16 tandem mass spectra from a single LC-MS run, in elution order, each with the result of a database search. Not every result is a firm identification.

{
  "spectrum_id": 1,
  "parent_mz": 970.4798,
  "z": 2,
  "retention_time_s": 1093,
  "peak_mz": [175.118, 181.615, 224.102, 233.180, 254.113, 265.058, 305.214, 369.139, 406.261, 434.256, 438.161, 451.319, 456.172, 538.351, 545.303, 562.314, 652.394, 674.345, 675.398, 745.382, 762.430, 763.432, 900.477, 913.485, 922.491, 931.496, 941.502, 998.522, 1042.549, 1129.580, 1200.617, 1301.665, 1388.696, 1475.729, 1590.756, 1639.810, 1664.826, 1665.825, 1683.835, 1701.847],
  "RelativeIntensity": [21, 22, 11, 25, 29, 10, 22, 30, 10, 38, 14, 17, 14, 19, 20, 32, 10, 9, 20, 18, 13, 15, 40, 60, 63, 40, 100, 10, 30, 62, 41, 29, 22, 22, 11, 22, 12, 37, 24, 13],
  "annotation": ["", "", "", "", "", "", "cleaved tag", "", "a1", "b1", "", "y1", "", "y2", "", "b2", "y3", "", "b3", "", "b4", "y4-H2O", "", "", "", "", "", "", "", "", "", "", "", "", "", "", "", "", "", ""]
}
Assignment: (tmtpro)-EQLST(ph)SEENSK(tmtpro)
Probability: 0.55
Also possible: (tmtpro)-EQLSTS(ph)EENSK(tmtpro) 0.40; (tmtpro)-EQLS(ph)TSEENSK(tmtpro) 0.05
These differ only in where the modification sits.

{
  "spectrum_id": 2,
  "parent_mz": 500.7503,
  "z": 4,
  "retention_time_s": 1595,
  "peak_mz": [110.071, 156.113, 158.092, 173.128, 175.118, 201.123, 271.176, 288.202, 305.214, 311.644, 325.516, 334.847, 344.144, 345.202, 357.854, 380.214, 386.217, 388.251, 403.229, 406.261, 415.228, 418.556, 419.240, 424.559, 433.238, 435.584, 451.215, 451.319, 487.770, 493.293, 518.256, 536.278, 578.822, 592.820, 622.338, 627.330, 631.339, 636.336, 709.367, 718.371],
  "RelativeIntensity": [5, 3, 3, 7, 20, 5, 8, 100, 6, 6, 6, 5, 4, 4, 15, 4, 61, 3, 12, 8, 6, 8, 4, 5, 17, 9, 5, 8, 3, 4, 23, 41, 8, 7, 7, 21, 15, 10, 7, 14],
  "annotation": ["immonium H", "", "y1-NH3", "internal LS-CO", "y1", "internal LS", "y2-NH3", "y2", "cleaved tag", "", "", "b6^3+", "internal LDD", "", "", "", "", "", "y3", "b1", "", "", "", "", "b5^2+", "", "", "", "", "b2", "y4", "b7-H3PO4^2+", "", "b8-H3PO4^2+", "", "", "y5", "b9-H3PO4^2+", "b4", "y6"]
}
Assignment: (tmtpro)-TSTDRHS(ph)LSLDDIR
Probability: 0.95

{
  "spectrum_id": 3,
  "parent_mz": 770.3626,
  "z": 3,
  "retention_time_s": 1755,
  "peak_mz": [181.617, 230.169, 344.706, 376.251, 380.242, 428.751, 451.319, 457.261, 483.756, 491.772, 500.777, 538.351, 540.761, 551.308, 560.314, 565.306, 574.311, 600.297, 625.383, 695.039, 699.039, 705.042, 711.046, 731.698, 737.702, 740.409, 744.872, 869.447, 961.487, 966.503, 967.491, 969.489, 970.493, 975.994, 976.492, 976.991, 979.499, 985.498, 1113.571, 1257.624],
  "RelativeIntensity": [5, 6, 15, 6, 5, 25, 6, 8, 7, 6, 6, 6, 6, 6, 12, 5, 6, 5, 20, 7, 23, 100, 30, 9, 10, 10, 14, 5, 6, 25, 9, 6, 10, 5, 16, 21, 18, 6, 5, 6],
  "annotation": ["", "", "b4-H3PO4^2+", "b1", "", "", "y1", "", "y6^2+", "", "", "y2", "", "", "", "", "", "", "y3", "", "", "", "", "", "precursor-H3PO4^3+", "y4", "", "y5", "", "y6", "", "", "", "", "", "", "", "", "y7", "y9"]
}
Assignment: (tmtpro)-ASS(ph)RVS(ph)GSFPEDSSK(tmtpro)
Probability: 0.40
Also possible: (tmtpro)-AS(ph)SRVS(ph)GSFPEDSSK(tmtpro) 0.40; (tmtpro)-ASS(ph)RVSGS(ph)FPEDSSK(tmtpro) 0.10; (tmtpro)-AS(ph)SRVSGS(ph)FPEDSSK(tmtpro) 0.05
These differ only in where the modification sits.

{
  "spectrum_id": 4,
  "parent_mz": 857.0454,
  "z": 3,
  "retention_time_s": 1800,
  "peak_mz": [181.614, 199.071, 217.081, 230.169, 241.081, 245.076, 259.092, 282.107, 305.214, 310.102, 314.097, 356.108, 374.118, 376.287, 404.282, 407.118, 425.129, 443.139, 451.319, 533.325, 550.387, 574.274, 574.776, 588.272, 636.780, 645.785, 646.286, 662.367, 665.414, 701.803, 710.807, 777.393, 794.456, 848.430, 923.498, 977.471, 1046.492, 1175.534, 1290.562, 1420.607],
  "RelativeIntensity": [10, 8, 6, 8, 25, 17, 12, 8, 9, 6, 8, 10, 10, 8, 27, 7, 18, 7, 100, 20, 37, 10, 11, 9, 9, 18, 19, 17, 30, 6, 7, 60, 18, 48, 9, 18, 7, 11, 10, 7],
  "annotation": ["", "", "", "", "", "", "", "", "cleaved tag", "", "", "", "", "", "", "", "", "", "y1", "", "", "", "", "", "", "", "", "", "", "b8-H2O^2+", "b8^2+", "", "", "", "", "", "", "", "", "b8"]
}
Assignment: (ac)-S(ph)QEK(tmtpro)NEMFES(ph)EWSK(tmtpro)
Probability: 0.30
Also possible: (ac)-SQEK(tmtpro)NEMFES(ph)EWS(ph)K(tmtpro) 0.15; (ac)-S(ph)QEK(tmtpro)NEMFESEWS(ph)K(tmtpro) 0.15
These differ only in where the modification sits.

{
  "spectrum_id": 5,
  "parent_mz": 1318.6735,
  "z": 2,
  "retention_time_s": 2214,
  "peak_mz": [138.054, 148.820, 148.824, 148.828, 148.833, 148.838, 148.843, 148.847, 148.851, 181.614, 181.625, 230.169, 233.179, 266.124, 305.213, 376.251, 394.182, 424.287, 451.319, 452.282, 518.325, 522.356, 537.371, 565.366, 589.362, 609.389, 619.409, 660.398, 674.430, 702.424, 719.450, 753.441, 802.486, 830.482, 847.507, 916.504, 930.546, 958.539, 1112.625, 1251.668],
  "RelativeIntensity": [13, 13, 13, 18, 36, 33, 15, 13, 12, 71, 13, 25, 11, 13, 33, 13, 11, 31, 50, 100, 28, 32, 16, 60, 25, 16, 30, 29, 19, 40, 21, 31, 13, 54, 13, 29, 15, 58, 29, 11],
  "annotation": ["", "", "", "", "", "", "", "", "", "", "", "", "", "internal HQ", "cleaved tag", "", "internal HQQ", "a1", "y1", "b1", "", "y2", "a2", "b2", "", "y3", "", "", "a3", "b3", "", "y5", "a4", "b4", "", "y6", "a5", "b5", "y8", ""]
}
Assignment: (tmtpro)-FIHQQPQSSS(ph)PVYGSSAK(tmtpro)
Probability: 0.60
Also possible: (tmtpro)-FIHQQPQSS(ph)SPVYGSSAK(tmtpro) 0.20; (tmtpro)-FIHQQPQS(ph)SSPVYGSSAK(tmtpro) 0.15
These differ only in where the modification sits.

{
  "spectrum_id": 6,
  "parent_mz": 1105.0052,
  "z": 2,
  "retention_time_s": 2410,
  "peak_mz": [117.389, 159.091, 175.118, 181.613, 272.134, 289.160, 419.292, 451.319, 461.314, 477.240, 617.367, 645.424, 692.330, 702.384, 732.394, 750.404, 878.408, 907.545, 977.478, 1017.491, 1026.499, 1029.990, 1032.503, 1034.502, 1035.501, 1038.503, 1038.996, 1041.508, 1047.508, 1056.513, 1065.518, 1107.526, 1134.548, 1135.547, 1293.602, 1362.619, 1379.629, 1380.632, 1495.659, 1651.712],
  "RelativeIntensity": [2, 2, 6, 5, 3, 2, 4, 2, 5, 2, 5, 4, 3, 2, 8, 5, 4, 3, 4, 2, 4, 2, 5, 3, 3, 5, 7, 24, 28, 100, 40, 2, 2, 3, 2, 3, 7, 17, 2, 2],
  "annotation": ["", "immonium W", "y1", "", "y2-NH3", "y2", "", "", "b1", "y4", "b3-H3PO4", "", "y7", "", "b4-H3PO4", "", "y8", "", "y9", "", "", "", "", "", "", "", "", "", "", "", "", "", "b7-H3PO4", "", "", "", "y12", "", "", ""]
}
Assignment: (tmtpro)-RSS(ph)DSWEVWGSASTNR
Probability: 0.60
Also possible: (tmtpro)-RS(ph)SDSWEVWGSASTNR 0.35
These differ only in where the modification sits.

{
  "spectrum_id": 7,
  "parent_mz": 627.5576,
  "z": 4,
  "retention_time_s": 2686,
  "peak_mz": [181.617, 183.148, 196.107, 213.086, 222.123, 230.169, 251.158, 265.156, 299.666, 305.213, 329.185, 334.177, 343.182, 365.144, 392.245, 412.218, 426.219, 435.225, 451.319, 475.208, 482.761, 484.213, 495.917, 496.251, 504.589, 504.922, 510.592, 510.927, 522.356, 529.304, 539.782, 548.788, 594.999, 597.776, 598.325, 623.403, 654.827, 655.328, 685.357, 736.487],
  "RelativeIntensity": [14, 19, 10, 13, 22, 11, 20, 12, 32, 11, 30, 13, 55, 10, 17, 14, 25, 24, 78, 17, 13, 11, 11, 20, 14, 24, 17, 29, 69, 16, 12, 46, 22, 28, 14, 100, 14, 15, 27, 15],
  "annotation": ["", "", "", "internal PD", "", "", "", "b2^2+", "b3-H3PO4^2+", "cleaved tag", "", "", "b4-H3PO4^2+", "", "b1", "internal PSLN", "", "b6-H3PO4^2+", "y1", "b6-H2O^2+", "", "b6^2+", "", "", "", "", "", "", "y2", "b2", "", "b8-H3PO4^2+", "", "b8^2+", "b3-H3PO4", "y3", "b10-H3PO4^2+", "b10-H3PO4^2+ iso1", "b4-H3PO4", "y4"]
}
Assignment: (tmtpro)-SHS(ph)SPSLNPDTS(ph)PITAK(tmtpro)
Probability: 0.60
Also possible: (tmtpro)-SHSS(ph)PSLNPDTS(ph)PITAK(tmtpro) 0.25; (tmtpro)-SHS(ph)SPSLNPDT(ph)SPITAK(tmtpro) 0.10
These differ only in where the modification sits.

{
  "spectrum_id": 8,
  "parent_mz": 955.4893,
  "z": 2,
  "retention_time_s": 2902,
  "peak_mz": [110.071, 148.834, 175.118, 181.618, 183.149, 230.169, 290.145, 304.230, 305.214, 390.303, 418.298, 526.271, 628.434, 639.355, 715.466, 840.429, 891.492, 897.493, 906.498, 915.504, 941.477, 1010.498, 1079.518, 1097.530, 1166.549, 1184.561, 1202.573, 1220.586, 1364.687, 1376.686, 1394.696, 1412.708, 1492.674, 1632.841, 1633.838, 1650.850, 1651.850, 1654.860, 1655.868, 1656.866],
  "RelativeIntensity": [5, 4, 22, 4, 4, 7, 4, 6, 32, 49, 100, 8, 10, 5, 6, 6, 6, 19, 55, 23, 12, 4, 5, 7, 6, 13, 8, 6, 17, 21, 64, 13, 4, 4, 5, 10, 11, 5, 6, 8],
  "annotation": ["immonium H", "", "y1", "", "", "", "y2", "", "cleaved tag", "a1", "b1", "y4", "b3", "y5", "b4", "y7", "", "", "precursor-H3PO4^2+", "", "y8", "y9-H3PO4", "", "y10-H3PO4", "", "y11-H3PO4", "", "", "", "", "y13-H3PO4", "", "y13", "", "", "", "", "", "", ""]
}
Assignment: (tmtpro)-LPISSS(ph)TSNLHVDR
Probability: 0.70
Also possible: (tmtpro)-LPISS(ph)STSNLHVDR 0.25
These differ only in where the modification sits.

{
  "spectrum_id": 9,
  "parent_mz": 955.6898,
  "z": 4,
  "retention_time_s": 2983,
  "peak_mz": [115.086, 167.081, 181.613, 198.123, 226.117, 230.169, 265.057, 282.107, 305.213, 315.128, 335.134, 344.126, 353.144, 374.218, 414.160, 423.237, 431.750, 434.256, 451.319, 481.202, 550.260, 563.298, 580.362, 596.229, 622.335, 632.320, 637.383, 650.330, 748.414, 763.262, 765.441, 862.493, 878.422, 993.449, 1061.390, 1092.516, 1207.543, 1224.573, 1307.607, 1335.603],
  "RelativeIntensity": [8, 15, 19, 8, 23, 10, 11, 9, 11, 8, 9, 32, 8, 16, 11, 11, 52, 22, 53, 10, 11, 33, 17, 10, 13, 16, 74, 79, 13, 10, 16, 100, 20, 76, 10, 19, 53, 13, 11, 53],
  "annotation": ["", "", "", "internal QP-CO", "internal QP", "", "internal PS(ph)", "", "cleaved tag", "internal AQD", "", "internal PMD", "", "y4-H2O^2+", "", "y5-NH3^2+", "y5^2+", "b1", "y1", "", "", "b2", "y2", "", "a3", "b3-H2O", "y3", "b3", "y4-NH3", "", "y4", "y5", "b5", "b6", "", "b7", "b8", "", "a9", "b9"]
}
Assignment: (tmtpro)-EESPMDVDQPS(ph)PSAQDTQSIASDGTPQGEK(tmtpro)
Probability: 0.40
Also possible: (tmtpro)-EESPMDVDQPSPSAQDTQSIAS(ph)DGTPQGEK(tmtpro) 0.15; (tmtpro)-EESPMDVDQPSPS(ph)AQDTQSIASDGTPQGEK(tmtpro) 0.10; (tmtpro)-EESPMDVDQPSPSAQDTQS(ph)IASDGTPQGEK(tmtpro) 0.10
These differ only in where the modification sits.

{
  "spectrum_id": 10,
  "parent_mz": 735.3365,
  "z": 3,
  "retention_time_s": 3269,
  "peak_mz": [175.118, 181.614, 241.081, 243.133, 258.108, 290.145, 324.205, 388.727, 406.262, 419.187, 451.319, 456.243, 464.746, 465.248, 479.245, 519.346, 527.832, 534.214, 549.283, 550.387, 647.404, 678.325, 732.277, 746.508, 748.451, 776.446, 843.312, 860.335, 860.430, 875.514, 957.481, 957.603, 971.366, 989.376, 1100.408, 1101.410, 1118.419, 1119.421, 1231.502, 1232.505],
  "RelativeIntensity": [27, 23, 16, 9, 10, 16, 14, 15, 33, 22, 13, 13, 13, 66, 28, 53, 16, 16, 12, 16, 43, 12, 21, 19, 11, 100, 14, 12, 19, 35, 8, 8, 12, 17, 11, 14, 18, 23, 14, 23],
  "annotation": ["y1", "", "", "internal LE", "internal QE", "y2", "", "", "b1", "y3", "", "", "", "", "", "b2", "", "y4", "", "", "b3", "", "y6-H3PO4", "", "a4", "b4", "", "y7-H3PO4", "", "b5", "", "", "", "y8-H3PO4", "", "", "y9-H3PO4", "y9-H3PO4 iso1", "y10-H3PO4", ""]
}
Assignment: (tmtpro)-TIQEVLEEQS(ph)EDEDR
Probability: 0.99

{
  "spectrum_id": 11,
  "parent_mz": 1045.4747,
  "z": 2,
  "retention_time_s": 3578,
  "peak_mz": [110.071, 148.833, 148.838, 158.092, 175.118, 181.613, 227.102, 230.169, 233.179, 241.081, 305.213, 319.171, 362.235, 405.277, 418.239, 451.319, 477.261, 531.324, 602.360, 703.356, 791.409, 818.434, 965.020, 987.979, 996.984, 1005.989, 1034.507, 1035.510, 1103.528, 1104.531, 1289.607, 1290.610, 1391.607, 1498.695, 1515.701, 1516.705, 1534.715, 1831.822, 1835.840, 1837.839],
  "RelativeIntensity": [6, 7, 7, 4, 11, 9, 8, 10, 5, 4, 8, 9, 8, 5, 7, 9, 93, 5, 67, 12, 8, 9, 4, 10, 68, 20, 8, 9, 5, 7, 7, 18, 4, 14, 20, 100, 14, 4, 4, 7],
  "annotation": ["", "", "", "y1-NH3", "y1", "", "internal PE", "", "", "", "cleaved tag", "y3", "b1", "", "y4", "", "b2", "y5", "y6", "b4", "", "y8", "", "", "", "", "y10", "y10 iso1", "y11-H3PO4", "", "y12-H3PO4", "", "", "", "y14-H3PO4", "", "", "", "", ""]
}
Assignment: (tmtpro)-GDPEWS(ph)SETDALVGSR
Probability: 0.95

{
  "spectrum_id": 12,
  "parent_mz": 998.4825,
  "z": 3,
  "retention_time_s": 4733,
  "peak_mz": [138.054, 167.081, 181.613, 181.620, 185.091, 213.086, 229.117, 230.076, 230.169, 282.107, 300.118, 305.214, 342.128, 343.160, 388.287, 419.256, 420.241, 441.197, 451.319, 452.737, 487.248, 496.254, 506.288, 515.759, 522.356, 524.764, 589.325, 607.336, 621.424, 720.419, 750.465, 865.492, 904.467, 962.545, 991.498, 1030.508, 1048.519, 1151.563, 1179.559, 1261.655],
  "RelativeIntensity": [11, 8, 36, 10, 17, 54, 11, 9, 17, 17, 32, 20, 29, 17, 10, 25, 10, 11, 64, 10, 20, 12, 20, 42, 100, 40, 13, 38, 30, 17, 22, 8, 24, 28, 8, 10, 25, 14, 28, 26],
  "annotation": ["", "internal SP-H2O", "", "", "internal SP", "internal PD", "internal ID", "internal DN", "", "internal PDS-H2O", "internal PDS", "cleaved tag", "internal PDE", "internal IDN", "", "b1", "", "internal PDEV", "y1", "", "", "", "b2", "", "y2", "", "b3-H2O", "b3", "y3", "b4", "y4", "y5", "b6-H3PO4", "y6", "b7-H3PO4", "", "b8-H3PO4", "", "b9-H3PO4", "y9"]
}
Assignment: (tmtpro)-NSTLS(ph)DSGMIDNLPDSPDEVAK(tmtpro)
Probability: 0.95

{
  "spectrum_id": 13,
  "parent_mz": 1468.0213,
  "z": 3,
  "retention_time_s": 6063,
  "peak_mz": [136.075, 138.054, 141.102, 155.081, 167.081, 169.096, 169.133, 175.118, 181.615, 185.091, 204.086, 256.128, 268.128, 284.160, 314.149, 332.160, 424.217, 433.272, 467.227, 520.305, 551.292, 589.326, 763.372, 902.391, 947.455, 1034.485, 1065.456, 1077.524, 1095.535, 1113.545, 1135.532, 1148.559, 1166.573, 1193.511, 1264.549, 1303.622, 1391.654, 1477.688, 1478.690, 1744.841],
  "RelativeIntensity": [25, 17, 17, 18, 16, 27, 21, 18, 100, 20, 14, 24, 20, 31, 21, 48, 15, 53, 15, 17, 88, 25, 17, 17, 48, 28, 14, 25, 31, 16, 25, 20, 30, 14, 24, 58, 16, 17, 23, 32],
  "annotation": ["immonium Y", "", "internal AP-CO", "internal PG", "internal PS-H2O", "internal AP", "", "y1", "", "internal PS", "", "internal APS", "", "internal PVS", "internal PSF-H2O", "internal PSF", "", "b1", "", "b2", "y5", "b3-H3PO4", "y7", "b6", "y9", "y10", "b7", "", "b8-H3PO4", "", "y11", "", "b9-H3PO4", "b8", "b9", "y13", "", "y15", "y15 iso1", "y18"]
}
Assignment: (tmtpro)-QSS(ph)ASGYQAPSTPSFPVSPAYYPGLSSPATSPSPDSAAFR
Probability: 0.70
Also possible: (tmtpro)-QSSAS(ph)GYQAPSTPSFPVSPAYYPGLSSPATSPSPDSAAFR 0.15
These differ only in where the modification sits.

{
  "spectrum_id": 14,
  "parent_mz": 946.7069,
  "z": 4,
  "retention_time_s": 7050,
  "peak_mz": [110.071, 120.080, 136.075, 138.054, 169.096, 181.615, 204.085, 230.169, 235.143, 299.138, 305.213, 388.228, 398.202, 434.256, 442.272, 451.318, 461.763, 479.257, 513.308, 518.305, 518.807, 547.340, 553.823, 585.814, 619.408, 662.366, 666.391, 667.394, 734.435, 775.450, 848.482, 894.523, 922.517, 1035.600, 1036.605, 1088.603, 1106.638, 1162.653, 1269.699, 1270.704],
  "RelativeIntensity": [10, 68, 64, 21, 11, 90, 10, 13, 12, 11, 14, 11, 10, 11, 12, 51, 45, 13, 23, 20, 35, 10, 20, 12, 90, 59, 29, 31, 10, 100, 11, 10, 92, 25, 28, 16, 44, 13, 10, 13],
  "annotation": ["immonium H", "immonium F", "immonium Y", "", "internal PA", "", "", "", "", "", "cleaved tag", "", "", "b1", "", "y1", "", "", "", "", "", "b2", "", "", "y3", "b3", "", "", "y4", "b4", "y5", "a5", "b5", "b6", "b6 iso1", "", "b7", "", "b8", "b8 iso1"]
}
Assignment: (tmtpro)-ELDLFLAYYVQEQDSGQSGS(ph)PSHNDPAK(tmtpro)
Probability: 0.35
Also possible: (tmtpro)-ELDLFLAYYVQEQDSGQSGSPS(ph)HNDPAK(tmtpro) 0.15; (tmtpro)-ELDLFLAYYVQEQDS(ph)GQSGSPSHNDPAK(tmtpro) 0.15; (tmtpro)-ELDLFLAYYVQEQDSGQS(ph)GSPSHNDPAK(tmtpro) 0.15
These differ only in where the modification sits.

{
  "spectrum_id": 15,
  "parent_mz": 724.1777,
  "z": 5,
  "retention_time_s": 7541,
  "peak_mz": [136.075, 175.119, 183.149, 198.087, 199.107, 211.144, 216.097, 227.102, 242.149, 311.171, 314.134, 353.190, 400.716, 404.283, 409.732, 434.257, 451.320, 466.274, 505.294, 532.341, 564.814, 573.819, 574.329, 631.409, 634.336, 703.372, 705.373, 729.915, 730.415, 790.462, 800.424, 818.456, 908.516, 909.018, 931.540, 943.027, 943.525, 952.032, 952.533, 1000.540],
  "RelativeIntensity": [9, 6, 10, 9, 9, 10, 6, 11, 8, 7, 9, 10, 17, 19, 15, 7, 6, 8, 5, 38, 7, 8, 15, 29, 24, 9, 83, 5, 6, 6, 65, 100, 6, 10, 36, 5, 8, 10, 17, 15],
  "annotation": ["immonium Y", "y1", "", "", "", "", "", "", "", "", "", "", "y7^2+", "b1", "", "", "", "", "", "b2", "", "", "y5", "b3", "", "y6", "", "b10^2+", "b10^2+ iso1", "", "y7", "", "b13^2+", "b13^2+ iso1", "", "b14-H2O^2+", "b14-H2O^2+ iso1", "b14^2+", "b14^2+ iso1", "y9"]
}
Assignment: (tmtpro)-VQVLDTNDLRPLFSPTSY(ph)SVSLPENTAIR
Probability: 0.50
Also possible: (tmtpro)-VQVLDTNDLRPLFS(ph)PTSYSVSLPENTAIR 0.15; (tmtpro)-VQVLDTNDLRPLFSPTSYS(ph)VSLPENTAIR 0.10; (tmtpro)-VQVLDTNDLRPLFSPTS(ph)YSVSLPENTAIR 0.05
These differ only in where the modification sits.

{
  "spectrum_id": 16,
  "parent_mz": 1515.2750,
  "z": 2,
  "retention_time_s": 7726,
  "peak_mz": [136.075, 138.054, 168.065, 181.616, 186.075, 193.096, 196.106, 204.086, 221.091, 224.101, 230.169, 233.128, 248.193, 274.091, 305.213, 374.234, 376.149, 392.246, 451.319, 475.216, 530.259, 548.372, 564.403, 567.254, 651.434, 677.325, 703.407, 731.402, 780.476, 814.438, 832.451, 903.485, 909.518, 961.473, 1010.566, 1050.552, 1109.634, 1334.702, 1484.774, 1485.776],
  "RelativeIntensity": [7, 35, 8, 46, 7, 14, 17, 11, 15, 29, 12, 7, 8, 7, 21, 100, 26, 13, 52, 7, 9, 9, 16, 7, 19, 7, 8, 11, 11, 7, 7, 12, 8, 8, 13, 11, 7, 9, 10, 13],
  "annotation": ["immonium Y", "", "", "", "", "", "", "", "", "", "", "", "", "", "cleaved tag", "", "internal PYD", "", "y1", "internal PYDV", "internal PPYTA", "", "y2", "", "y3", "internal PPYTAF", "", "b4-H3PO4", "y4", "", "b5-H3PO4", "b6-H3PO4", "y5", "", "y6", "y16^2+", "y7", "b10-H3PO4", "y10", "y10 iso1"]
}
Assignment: (tmtpro)-S(ph)PPYTAFLGNLPYDVTEESIK(tmtpro)
Probability: 0.95

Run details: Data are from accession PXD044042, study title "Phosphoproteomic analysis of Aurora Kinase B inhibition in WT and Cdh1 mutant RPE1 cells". The sample was sourced from Homo sapiens. Urea lysis, reduction/alkylation, LysC/trypsin digestion, TMT16 labelling, pooling, Fe-NTA phosphopeptide enrichment, StageTip desalting; hrMS2 on Orbitrap Eclipse (flow-through fractionated by basic reverse phase for RTS-SPS-MS3). Sample details: strain: RPE1; material: cells; tmt mix: wild type and Cdh1 mutant, barasertib and untreated. Proteolytic enzyme: trypsin. How were the spectra acquired? On Orbitrap Eclipse, using HCD.